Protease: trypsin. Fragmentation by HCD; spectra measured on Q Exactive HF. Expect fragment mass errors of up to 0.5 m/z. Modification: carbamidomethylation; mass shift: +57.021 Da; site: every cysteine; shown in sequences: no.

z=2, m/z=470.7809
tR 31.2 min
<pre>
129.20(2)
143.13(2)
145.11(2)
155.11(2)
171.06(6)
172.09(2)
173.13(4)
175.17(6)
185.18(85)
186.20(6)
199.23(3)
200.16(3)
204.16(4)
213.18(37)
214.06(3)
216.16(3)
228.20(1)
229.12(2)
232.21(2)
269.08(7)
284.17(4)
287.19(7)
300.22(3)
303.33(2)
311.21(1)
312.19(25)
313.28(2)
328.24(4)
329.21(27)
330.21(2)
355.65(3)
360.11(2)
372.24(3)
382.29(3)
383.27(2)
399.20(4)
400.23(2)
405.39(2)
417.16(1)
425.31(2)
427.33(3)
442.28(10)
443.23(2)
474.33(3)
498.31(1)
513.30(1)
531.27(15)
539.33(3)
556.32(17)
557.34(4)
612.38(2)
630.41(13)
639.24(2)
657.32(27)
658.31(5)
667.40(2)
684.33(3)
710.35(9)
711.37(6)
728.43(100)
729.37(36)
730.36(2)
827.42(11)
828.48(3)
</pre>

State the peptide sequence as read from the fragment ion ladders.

For the precursor at m/z 470.7809 in charge state 2+, the neutral mass is 939.547 Da.

The y ions, taken from the C-terminus, build up from water plus a proton (19.018):
y1 175.17: +156.15 = R
y3 329.21: +154.04 = possibly G + P (order not shown)
y4 442.28: +113.07 = L/I
y5 556.32: +114.04 = N
y6 657.32: +101.00 = T
y7 728.43: +71.11 = A
y8 827.42: +98.99 = V
MH+ exceeds the last y ion by 113.13, corresponding to L/I

Take a proton (1.007) as the start and read the b series from the N-terminus:
b2 213.18: +212.17 = possibly D + P, or L/I + V (order not shown)
b3 284.17: +70.99 = A
b ion 612.38: +328.21 = a gap that this step does not resolve
From: last b ion; to: whole peptide (MH+ - H2O); difference: 310.16 = possibly F + Y, or M(+15.99) + Y (order not shown)

So far the sequence reads LVATNL{154.04}R, with masses in place of the unread parts. Mass does not tell L from I, so L stands for either.

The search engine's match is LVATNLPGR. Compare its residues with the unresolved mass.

- PG: calculated 154.074, observed 154.04
Total: 939.550 Da calculated, 939.547 Da from the precursor.

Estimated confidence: 99%
Labelled peaks: 175.17 = y1; 329.21 = y3; 442.28 = y4; 556.32 = y5; 657.32 = y6; 728.43 = y7; 827.42 = y8; 213.18 = b2; 284.17 = b3; 612.38 = b6; 312.19 = y3-NH3; 425.31 = y4-NH3; 539.33 = y5-NH3; 710.35 = y7-H2O; 185.18 = a2; 443.23 = y4 isotope; 557.34 = y5 isotope; 658.31 = y6 isotope; 729.37 = y7 isotope; 828.48 = y8 isotope